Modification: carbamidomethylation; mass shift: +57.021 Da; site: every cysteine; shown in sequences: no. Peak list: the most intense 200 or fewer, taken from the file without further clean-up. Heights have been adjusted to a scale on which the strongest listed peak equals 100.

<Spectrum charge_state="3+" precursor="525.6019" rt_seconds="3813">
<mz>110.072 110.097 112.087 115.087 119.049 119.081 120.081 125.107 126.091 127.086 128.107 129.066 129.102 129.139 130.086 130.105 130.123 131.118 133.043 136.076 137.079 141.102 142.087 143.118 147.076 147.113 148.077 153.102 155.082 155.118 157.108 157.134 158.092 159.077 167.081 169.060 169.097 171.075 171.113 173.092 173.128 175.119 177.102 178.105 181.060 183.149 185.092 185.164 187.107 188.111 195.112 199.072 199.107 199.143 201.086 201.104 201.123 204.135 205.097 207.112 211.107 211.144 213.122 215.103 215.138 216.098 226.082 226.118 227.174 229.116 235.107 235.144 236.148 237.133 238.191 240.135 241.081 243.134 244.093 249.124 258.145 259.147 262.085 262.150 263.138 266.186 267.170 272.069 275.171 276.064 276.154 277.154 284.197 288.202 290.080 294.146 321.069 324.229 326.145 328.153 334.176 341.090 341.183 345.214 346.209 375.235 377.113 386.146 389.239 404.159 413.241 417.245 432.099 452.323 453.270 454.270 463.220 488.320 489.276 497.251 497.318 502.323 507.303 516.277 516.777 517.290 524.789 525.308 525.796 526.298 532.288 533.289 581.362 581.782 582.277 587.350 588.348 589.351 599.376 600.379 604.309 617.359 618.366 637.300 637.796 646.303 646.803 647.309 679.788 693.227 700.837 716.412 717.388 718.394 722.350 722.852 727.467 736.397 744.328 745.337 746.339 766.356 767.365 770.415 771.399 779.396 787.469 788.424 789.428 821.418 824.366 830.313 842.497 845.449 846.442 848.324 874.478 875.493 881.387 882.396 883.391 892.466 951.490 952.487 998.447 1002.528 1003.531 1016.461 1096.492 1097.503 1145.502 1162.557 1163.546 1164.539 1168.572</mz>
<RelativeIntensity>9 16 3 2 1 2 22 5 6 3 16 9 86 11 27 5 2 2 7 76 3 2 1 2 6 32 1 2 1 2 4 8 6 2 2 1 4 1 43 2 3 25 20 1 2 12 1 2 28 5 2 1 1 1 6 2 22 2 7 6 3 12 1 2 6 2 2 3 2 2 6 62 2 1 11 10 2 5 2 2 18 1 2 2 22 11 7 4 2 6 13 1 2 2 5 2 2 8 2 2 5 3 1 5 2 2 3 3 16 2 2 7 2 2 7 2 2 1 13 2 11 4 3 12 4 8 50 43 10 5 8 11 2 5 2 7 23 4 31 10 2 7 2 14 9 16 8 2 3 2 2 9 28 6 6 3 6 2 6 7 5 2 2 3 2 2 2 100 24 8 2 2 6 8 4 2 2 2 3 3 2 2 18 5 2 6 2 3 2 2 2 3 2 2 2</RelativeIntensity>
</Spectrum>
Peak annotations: 147.11 is y1 | 276.15 is y2 | 389.24 is y3 | 502.32 is y4 | 599.38 is y5 | 727.47 is y6 | 842.50 is y7 | 1002.53 is y8 | 1162.56 is y9 | 581.78 is y9++ | 646.30 is y10++ | 284.20 is b2 | 413.24 is b3 | 848.32 is b6 | 129.10 is y1-H2O | 130.09 is y1-NH3 | 258.15 is y2-H2O | 581.36 is y5-H2O | 637.30 is y10-H2O++ | 266.19 is b2-H2O | 267.17 is b2-NH3 | 830.31 is b6-H2O | 128.11 is a1 | 133.04 is imm C(cam) | 130.11 is y1-H2O M+1 | 259.15 is y2-H2O M+1 | 600.38 is y5 M+1 | 637.80 is y10-H2O++ M+1 | 646.80 is y10++ M+1 | 647.31 is y10++ M+2 | 1003.53 is y8 M+1
Top hit: (+42.01)-LKECCDKPLLEK
Certainty: 85%
Close rivals: something else (15%)
Mods: acetylation on the N-terminus
Formula: C67H115N17O22S2
Mass error: -0.3 ppm
Backbone bonds with an ion: 10 of 11
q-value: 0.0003

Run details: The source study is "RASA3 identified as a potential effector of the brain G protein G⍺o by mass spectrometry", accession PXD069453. Organism: Mus musculus. Recorded for this sample: material: whole brain lysate immunoprecipitate; treatment: anti-Gαo IP, GDP; dose: 100 µM nucleotide; extract: gel plug in-gel tryptic digest. Cleavage enzyme: trypsin. MS instrument: Q Exactive Plus.